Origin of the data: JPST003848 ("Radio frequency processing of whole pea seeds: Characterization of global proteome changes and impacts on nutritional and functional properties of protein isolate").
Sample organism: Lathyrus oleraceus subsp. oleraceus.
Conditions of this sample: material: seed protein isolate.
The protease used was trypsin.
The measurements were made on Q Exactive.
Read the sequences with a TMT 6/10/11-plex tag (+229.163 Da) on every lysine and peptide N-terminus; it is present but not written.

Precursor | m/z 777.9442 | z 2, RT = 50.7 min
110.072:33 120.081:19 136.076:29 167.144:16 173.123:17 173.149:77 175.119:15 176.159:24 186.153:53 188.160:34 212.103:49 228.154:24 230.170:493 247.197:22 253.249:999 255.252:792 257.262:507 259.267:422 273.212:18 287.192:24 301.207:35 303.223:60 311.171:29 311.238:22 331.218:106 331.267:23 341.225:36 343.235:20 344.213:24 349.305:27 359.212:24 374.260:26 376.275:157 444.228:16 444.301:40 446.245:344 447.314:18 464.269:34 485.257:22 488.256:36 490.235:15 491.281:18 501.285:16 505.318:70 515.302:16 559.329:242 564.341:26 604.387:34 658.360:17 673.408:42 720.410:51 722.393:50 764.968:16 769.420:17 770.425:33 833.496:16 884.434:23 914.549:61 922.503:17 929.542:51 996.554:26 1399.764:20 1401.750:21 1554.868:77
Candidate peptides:
1) TLDYLSQEK, high, 99%
PTMs: only the fixed ones | Elemental formula: C64[13C]8H117N13[15N]2O22 | Calculated mass: 1553.8707 Da | Explained intensity: 25% | Bond coverage: 8 of 8 | Source protein: Naringenin,2-oxoglutarate 3-dioxygenase (KIW84_043023, A0A9D4XGB9) | Protein's organism: Pisum sativum | Residues the ladder does not order: none
Fragment assignments:
  230.170 cleaved tag
  559.329 b3
  376.275 y1
  331.218 b1
  1554.868 prec
  505.318 y2
  303.223 a1
  720.410 y4
  722.393 b4
  444.301 b2
  136.076 Imm-Y
  996.554 y6
  922.503 b6
  833.496 y5